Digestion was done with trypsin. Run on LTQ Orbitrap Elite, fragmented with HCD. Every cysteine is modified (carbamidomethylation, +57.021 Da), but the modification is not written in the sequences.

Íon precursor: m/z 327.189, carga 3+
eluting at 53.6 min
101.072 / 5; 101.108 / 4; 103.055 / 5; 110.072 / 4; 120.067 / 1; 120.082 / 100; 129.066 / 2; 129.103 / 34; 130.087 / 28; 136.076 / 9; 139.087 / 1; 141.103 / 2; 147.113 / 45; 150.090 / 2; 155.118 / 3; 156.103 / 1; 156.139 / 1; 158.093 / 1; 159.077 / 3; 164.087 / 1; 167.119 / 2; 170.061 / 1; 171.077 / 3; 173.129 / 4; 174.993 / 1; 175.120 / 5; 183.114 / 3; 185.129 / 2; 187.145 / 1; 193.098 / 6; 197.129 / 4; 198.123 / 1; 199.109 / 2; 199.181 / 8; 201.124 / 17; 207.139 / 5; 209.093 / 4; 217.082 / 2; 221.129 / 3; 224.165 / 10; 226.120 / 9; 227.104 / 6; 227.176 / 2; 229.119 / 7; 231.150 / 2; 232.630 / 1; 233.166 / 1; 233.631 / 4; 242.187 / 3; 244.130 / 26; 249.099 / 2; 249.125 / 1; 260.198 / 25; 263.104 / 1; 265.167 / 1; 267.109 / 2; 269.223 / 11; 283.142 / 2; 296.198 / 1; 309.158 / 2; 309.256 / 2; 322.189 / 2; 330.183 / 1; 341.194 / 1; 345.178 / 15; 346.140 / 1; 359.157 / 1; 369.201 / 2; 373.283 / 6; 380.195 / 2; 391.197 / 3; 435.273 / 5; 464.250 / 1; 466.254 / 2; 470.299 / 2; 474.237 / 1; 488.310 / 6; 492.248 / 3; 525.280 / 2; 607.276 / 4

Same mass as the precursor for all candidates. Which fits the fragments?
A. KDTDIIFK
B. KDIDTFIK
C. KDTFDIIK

Best fit: C
b and y ions matched to peaks: 3 for A, 3 for B and 9 for C.

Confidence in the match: almost certain, 99%
Peak labels: y1 = 147.113, y2 = 260.198, y3 = 373.283, y3 2+ = 187.145, y4 = 488.310, b2 = 244.130, b3 = 345.178, b4 = 492.248, b5 = 607.276, y1-H2O = 129.103, y1-NH3 = 130.087, y2-H2O = 242.187, y4-H2O = 470.299, b2-H2O = 226.120, b2-NH3 = 227.104, b3-H2O 2+ = 164.087, b4-H2O = 474.237, a1 = 101.108, a4 = 464.250, int. II-CO = 199.181, int. DI-CO = 201.124, int. DT = 217.082, int. TF-CO = 221.129, int. II = 227.176, int. DI = 229.119, int. TF = 249.125, int. FD = 263.104, imm(F) = 120.082